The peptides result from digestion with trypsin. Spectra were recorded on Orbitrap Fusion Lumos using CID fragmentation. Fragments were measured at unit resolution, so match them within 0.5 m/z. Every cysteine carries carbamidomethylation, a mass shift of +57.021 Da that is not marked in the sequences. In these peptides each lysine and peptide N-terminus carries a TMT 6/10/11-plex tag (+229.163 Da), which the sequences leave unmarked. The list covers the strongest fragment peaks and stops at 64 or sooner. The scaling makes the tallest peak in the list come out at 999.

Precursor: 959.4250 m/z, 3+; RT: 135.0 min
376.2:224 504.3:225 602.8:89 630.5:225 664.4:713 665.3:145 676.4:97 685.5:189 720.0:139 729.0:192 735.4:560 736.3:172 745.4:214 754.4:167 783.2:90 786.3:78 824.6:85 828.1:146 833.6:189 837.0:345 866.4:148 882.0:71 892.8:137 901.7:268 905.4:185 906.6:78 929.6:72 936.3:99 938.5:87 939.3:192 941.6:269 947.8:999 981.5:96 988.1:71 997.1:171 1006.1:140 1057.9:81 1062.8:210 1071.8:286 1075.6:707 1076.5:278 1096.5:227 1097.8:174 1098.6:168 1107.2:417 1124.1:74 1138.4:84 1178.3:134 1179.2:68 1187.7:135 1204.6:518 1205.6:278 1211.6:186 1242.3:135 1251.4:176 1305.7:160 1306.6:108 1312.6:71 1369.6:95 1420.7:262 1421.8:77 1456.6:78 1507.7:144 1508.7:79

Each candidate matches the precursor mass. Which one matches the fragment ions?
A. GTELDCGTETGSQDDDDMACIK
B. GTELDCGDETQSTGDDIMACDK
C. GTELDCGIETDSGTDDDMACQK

Option C. Number of matched b and y ions: 6 for A, 5 for B and 25 for C.

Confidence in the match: very strong
Matched peaks:
664.4  y3
1075.6  b8
735.4  y4
1204.6  b9
1107.2  b19^2
837.0  y13^2
1071.8  b18^2
1076.5  b8 M+1
1205.6  b9 M+1
901.7  y14^2
1420.7  b11
1096.5  y7
504.3  y2
630.5  b4
376.2  y1
745.4  b5
729.0  y11^2
685.5  y10^2
833.6  b14^2
1211.6  y8
905.4  b6
736.3  y4 M+1
997.1  b17-18^2
754.4  b12^2
1305.7  b10
866.4  y5
665.3  y3 M+1
1507.7  b12
1006.1  b17^2
720.0  y11-18^2
1242.3  b21-18^2
1306.6  b10 M+1
981.5  y6
1369.6  y10
783.2  b13^2
824.6  b14-18^2
1508.7  b12 M+1
906.6  b6 M+1
1456.6  y11
786.3  y12^2
1421.8  b11 M+1
1124.1  y18^2
1312.6  y9
882.0  b15-18^2